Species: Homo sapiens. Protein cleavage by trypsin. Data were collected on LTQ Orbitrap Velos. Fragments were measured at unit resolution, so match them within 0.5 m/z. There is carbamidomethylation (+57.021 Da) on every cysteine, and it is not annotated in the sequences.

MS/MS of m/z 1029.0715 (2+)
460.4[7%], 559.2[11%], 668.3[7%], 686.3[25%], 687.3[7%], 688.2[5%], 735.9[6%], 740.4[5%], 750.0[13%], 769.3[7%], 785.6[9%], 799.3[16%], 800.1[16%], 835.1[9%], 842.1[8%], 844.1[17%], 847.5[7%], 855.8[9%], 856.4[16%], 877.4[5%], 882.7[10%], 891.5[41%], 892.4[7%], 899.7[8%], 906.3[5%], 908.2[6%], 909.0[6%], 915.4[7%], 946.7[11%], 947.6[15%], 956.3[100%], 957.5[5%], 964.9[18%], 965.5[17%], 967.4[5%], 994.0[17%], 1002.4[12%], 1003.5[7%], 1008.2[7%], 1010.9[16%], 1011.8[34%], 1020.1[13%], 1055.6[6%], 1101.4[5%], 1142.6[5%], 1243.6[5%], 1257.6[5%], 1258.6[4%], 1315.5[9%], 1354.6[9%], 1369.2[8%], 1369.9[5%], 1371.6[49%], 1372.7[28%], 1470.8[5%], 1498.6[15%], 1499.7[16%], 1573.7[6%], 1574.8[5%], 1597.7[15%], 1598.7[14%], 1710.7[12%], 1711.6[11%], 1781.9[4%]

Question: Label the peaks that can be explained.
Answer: 559.2 is y_5, 688.2 is y_6 +E, 915.4 is y_9 +GGL, 1002.4 is y_10 +S, 1101.4 is y_11 +V, 1257.6 is y_12 +R, 1371.6 is y_13 +N, 1573.7 is y_15 +SD, 844.1 is y_16++ +L, 964.9 is y_18++ +LE, 956.3 is b_8, 1142.6 is b_10 +VS, 1498.6 is b_14, 750.0 is b_14++, 1597.7 is b_15 +V, 799.3 is b_15++, 1710.7 is b_16 +L, 855.8 is b_16++, 1781.9 is b_17 +A, 891.5 is b_17++, 1354.6 is y_13-NH3, 668.3 is b_6-H2O, 686.3 is b_6 or y_13++, 1020.1 is prec-H2O++, 1003.5 is y_10 13C, 1258.6 is y_12 13C, 1372.7 is y_13 13C, 1499.7 is b_14 13C, 1574.8 is y_15 13C, 1598.7 is b_15 13C, 1711.6 is b_16 13C

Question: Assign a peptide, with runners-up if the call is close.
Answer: KLELSDNRVSGGLEVLAEK
Confidence: 99%

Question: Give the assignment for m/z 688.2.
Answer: You are looking at y_6 at m/z 688.2, which corresponds to the last 6 residues (EVLAEK), charge 1+.

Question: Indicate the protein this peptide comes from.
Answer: Acidic leucine-rich nuclear phosphoprotein 32 family member A (ANP32A, P39687), residues 68 to 86.

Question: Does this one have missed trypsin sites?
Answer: 2 (after K1 and R8).

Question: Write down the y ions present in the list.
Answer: y5, y6, y9, y10, y11, y12, y13, y15, y16 and y18.